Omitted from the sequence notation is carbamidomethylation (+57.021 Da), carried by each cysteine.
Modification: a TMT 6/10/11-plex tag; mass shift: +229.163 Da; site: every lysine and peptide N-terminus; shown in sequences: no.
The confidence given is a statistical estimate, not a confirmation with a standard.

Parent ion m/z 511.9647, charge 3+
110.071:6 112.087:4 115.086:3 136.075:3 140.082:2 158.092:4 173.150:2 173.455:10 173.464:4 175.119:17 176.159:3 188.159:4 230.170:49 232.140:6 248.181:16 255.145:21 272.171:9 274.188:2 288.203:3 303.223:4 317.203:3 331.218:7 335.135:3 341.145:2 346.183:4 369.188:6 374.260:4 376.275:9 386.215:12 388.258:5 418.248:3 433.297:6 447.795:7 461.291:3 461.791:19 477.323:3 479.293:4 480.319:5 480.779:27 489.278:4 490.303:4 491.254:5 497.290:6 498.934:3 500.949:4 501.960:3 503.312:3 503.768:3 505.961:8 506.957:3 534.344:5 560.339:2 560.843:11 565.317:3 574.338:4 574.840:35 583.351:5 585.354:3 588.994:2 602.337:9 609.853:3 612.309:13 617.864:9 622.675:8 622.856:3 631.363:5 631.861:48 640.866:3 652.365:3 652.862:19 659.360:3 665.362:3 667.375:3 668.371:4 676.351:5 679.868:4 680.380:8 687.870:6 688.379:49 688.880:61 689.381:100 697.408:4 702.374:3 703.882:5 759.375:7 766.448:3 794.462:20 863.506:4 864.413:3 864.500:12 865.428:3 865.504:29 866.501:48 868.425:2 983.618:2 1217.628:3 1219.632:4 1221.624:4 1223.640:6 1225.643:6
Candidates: {"TSKFPENPR": "99%"}
Calculated monoisotopic mass: 1532.8717 Da | Mass error: +0.4 ppm | Intensity explained: 31% | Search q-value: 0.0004 | Source protein: Speriolin (SPATC1, Q76KD6) | Protein positions: 427-435 | Measured neutral mass: 1532.872 Da
Ions assigned: imm R-NH3 112.087 | y(1)-NH3 158.092 | y(1) 175.119 | intact tag 230.170 | y(2)-NH3 255.145 | y(2) 272.171 | a(1) 303.223 | b(1) 331.218 | internal-PEN 341.145 | y(3)-NH3 369.188 | y(3) 386.215 | b(3)^2 388.258 | b(2) 418.248 | b(4)^2 461.791 | parent-H2O^3 505.961 | b(6)^2 574.840 | y(8)^2 602.337 | y(5) 612.309 | b(7)-H2O^2 622.856 | b(7)^2 631.861 | b(8)^2 680.380 | y(6) 759.375

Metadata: Sample organism: Homo sapiens. Enzymatic digestion was performed using trypsin. How were the spectra acquired? On Orbitrap Fusion, using HCD.